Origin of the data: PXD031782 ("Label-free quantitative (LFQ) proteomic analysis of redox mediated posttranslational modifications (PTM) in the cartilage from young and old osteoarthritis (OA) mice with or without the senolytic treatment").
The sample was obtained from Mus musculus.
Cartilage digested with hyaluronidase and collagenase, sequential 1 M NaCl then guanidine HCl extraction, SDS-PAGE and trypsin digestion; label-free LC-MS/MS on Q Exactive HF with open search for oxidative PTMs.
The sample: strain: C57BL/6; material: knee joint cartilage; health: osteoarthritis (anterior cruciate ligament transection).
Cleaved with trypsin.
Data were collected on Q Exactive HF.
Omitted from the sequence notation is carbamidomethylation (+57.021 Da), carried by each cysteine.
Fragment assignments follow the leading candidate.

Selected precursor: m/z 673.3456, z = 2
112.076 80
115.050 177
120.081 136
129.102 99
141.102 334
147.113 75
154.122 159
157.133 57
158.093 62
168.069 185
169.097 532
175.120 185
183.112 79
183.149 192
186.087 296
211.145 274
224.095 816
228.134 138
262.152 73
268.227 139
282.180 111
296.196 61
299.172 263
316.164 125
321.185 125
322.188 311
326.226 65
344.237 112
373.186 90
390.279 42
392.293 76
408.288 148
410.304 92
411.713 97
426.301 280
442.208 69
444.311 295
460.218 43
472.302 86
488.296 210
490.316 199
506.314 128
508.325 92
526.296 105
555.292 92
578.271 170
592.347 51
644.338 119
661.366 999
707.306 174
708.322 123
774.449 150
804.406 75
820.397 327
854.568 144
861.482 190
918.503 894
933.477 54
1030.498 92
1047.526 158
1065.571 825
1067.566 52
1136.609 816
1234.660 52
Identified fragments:
175.120 → y1 +R
262.152 → y2 +S
578.271 → y5 +CGV
820.397 → y7 +LE
933.477 → y8 +L
1047.526 → y9 +N
115.050 → b1 +[+43.0058]-A
186.087 → b2 +A
299.172 → b3 +L
526.296 → b5 +NL
1030.498 → y9-17
158.093 → a2
Peptide call: [+43.0058]-AALNLLECGVSR, probability 0.85
Formula: C55H96N18O19S; Error: -4.0 ppm; Cleavages seen: 8 of 11; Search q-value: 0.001; Source protein: Peptidoglycan recognition protein 1 (Pglyrp1, O88593); Precursor neutral mass: 1344.677 Da; Residues whose order the peaks leave open: L6-E7, C8-V10